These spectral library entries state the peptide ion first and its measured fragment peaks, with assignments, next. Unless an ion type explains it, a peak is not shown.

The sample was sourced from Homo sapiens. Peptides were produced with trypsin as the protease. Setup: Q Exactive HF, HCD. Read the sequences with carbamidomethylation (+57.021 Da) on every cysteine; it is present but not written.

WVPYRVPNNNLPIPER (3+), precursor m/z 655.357
136.076 28 immonium Y
159.092 12 immonium W
175.119 12 y1
227.102 1 int. PE
258.161 36 a2
286.156 6 b2
384.187 7 y3-NH3
401.215 8 y3
417.224 4 int. PYR
419.241 1 int. YRV
516.293 2 int. VPYR
611.351 30 y5
724.429 3 y6
831.440 10 y14-NH3^2+
838.482 1 y7
839.955 100 y14^2+
889.483 3 y15^2+
1163.610 8 y10
1262.683 3 y11
Match probability: 99%

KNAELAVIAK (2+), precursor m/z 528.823
84.044 10 immonium E-H2O
84.081 100 immonium K-NH3
86.096 61 immonium L/I
87.055 3 immonium N
101.107 6 a1
102.055 9 immonium E
129.102 94 y1-H2O
130.087 18 y1-NH3
147.113 27 y1
200.139 9 y2-H2O
218.150 30 y2
331.233 11 y3
430.302 4 y4
455.771 4 b9^2+
610.317 10 b6-NH3
627.348 6 b6
709.384 4 b7-NH3
726.408 13 b7
839.494 4 b8
911.517 4 y9-NH3
928.539 14 y9
Match probability: 99%

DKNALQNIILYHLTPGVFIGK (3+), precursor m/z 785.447
186.087 11 int. NA
186.123 15 y2-H2O
187.108 7 y2-NH3
200.139 7 int. NI-CO
204.134 82 y2
223.155 6 int. HL-CO
226.119 50 b2-H2O
227.101 6 b2-NH3
228.133 8 int. NI
242.150 13 int. LQ
243.109 10 int. QN
244.129 31 b2
251.150 14 int. HL
254.149 16 int. PGV
299.172 16 int. NAL
301.129 9 int. YH
317.219 32 y3
340.162 11 b3-H2O
341.144 11 b3-NH3
341.219 7 int. NII
356.193 19 int. LQN
358.172 19 b3
401.219 23 int. PGVF
412.183 8 b4-NH3
414.213 14 int. LYH
427.228 6 int. NALQ
429.209 19 b4
449.244 8 b8^2+
464.287 33 y4
469.277 14 int. LQNI
514.301 20 a5
527.296 7 int. ILYH
534.814 19 y10^2+
542.293 14 b5
620.379 11 y6
670.350 9 b6
712.384 9 b12^2+
717.430 100 y7
729.427 7 y13^2+
800.467 6 y8-H2O
818.477 62 y8
842.993 6 y15^2+
880.456 9 b8-NH3
896.496 12 b16^2+
897.481 21 b8
907.021 11 y16^2+
931.564 34 y9
946.023 9 b17^2+
963.560 9 y17^2+
993.530 9 b9-NH3
999.076 7 y18^2+
1010.563 17 b9
1019.562 7 b18^2+
1068.618 39 y10
1106.618 6 b10-NH3
1123.655 14 b10
1231.682 29 y11
1286.714 16 b11
1344.769 27 y12
1457.857 20 y13
Match probability: 99%

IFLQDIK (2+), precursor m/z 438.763
84.044 3 immonium Q-NH3
84.081 5 immonium K-NH3
86.096 100 immonium L/I
101.071 4 immonium Q
120.081 32 immonium F
129.102 9 y1-H2O
130.086 3 y1-NH3
147.113 10 y1
233.165 28 a2
242.149 5 int. LQ
242.185 1 y2-H2O
244.093 6 int. QD
260.197 14 y2
261.160 9 b2
357.177 15 int. LQD
375.225 9 y3
389.217 1 int. FLQ
470.259 1 int. LQDI
485.271 1 b4-NH3
486.256 3 y4-NH3
503.278 5 y4
504.241 6 int. FLQD
616.367 23 y5
763.434 15 y6
Match probability: 99%